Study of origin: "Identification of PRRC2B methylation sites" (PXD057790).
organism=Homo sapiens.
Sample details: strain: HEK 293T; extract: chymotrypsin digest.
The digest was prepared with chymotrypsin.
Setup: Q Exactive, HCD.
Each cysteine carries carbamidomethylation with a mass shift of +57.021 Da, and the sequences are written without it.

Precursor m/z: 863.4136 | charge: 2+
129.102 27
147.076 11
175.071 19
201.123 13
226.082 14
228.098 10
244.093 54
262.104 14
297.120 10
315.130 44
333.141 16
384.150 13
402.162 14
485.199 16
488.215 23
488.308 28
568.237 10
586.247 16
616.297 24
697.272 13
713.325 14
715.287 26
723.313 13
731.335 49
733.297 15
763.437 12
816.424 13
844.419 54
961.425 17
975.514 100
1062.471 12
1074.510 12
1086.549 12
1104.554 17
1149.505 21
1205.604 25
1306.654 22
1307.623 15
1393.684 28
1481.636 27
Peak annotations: {"488.308": "y4+", "763.437": "y6+", "975.514": "y8+", "1104.554": "y9+", "1205.604": "y10+", "1306.654": "y11+", "1393.684": "y12+", "175.071": "b2+", "262.104": "b3+", "333.141": "b4+", "1481.636": "b14+", "1086.549": "y9-H2O+", "244.093": "b3-H2O+", "315.130": "b4-H2O+", "402.162": "b5-H2O+", "733.297": "b8-H2O+", "147.076": "a2+", "488.215": "internal PDFQ", "731.335": "internal PDFQKD"}
Best candidate: SSSASTTEPDFQKDIL [near certain]
Modified residues: none | Precursor error: +1.3 ppm | Bonds covered: 10 of 15 | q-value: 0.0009 | Protein: Leucine-rich PPR motif-containing protein, mitochondrial (LRPPRC, P42704) | Observed mass: 1724.813 Da